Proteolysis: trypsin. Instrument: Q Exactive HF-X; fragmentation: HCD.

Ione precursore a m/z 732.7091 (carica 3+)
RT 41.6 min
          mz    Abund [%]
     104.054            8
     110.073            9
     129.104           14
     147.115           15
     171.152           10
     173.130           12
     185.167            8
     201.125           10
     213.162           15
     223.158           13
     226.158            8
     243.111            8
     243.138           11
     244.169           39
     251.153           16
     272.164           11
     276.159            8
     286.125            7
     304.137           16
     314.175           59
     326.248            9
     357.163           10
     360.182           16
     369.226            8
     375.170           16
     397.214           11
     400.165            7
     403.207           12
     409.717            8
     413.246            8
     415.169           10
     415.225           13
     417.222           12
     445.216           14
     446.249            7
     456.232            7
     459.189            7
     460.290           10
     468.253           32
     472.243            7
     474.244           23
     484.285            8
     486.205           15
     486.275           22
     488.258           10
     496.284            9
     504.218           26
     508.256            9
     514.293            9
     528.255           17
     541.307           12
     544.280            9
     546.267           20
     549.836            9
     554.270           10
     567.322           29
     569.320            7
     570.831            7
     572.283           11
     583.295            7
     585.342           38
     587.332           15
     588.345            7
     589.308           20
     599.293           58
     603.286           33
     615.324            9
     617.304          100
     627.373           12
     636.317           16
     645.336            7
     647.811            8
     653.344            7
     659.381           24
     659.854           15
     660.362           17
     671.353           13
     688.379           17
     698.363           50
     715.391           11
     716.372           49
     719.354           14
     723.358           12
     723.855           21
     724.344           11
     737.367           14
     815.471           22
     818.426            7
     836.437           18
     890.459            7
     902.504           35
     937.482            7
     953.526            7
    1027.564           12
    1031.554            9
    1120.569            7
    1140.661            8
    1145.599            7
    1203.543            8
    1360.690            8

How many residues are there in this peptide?
Length: 21 residues.

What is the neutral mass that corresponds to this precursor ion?
A neutral mass of 2195.105 Da follows from (m/z − 1.00728) × 3.

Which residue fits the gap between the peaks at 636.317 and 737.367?
The interval measures 101.050 and matches threonine (T), residue mass 101.048.

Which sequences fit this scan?
HIAN(deam)AQTVTNNESGVAQAIEK [95%]

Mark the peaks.
ion	m/z
y9	902.504
y6	659.381
y8	815.471
b8	836.437
b7-H2O 2+	360.182
b6	636.317
b2	251.153
y1	147.115
b7	737.367
y1-H2O	129.104
b7-H2O	719.354
a2	223.158
b5	508.256
imm H	110.073
y10	1031.554
y2	276.159
b8-H2O 2+	409.717
b12 2+	647.811
y13	1360.690
b9	937.482
b11 2+	583.295
y5	588.345
y11	1145.599
b8-H2O	818.426

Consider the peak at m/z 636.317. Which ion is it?
Peak m/z 636.317 -> b6: the first 6 residues (HIANAQ), charge 1+.

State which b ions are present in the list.
b2, b5, b6, b7, b8, b9, b11 and b12.

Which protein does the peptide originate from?
Cof-type HAD-IIB family hydrolase (KII88_08440, A0AB35G147, Leuconostoc gelidum), residues 247 to 267.